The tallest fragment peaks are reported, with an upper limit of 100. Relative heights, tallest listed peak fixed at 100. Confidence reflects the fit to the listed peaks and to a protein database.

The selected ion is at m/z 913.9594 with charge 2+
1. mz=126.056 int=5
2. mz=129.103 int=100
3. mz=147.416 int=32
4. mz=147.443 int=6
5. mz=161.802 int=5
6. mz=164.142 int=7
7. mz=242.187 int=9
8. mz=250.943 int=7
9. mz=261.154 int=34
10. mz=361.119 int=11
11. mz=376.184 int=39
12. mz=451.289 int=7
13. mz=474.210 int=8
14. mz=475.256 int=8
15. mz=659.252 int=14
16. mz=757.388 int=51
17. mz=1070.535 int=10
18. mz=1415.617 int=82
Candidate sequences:
- LGIKPMWEDPANVN[+0.9840]GGK: very likely
Modified residues: deamidation on N14
Error: +0.5 ppm
Share of listed intensity explained: 80%
Bonds covered: 5 of 16
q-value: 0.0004
Precursor neutral mass: 1825.904 Da
Order not fixed by the main ion series: L1-K4, P5-D9, P10-N12, G15-K17
Marked peaks: y_3+ = 261.15 | y_4+ = 376.18 | y_5+ = 475.26 | y_8+ = 757.39 | y_13+ = 1415.62 | b_9+ = 1070.54 | y_1-H2O+ = 129.10 | int IK = 242.19 | int PMWED = 659.25

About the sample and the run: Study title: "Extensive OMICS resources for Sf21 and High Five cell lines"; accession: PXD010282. Organisms in this study: Spodoptera frugiperda and Trichoplusia ni. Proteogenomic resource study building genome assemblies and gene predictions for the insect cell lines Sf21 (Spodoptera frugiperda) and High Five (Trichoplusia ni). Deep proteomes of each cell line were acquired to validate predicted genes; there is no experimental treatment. Proteins were digested with trypsin. The software merged each recognised isotope cluster into one peak at charge 1.